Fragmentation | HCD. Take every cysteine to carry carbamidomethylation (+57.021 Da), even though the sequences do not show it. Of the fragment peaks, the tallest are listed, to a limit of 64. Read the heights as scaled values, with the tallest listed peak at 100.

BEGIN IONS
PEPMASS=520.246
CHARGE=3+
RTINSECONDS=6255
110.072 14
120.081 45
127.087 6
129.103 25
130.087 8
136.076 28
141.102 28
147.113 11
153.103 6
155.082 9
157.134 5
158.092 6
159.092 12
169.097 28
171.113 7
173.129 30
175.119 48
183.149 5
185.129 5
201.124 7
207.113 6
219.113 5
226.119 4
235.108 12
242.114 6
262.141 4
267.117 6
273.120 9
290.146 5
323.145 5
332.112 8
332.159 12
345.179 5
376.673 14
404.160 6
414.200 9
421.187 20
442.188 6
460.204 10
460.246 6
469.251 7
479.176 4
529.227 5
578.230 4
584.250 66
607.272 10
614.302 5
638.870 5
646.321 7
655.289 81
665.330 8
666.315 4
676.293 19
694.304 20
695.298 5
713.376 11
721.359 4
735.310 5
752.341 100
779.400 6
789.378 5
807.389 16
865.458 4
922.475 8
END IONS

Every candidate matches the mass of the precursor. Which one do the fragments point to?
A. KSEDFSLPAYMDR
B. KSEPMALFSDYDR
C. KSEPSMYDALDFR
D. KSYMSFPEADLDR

A

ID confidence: 99%
Fragment annotation: 120.081 is immonium F; 136.076 is immonium Y; 141.102 is PA-CO internal; 158.092 is y1-NH3; 169.097 is PA internal; 173.129 is SL-CO internal; 175.119 is y1; 201.124 is SL internal; 207.113 is FS-CO internal; 235.108 is FS internal; 273.120 is y2-NH3; 290.146 is y2; 332.112 is SED internal; 332.159 is PAY internal; 345.179 is b3; 376.673 is y6^2+; 404.160 is y3-NH3; 421.187 is y3; 460.204 is b4; 479.176 is SEDF internal; 578.230 is PAYMD internal; 584.250 is y4; 607.272 is b5; 655.289 is y5; 666.315 is a6; 676.293 is b6-H2O; 694.304 is b6; 735.310 is y6-NH3; 752.341 is y6; 789.378 is b7-H2O; 807.389 is b7